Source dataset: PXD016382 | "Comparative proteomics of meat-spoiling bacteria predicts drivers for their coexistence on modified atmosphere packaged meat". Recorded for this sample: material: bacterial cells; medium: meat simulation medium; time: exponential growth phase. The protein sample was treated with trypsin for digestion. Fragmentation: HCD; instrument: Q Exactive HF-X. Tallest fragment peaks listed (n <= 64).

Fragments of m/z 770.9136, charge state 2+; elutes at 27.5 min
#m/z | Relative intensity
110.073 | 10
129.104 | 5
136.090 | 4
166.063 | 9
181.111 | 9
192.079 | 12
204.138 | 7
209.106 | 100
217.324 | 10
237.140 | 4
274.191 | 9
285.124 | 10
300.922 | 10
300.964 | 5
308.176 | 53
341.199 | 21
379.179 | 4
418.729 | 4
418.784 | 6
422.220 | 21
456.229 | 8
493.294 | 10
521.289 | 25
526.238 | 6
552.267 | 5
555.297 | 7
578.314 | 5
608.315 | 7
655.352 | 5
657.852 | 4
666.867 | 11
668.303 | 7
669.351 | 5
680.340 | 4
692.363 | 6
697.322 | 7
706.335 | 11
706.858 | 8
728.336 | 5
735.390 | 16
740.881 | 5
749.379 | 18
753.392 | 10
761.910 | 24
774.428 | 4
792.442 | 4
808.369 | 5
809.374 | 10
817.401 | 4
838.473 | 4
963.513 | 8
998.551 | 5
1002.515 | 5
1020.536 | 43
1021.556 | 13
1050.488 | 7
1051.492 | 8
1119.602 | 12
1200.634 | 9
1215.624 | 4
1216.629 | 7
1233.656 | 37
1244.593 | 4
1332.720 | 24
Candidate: AHVNVGTIGHVDHGK
Certainty: very high
Could also be: none found
Error: +14.3 ppm
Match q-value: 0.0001
Protein match: Elongation factor Tu (tuf, A0A1D2KGU1)
Location: 11-25
Species: Brochothrix thermosphacta
Measured neutral mass: 1539.813 Da
Order not fixed by the main ion series: T7-I8, G14-K15
Annotation:
- 209.106: b2
- 308.176: b3
- 1020.536: y10
- 1233.656: y12
- 521.289: b5
- 761.910: p-H2O++
- 1332.720: y13
- 341.199: y3
- 422.220: b4
- 749.379: y7
- 735.390: y14++
- 1119.602: y11
- 666.867: y13++
- 110.073: H immonium
- 493.294: a5
- 1200.634: b12
- 181.111: a2
- 963.513: y9
- 456.229: y4
- 1216.629: y12-NH3
- 555.297: y5
- 204.138: y2
- 608.315: y12-H2O++
- 692.363: y6
- 1002.515: y10-H2O
- 129.104: y1-H2O
- 578.314: b6
- 669.351: b13++
- 1215.624: y12-H2O
- 774.428: b8-H2O
- 657.852: y13-H2O++
- 792.442: b8
- 237.140: internal-HV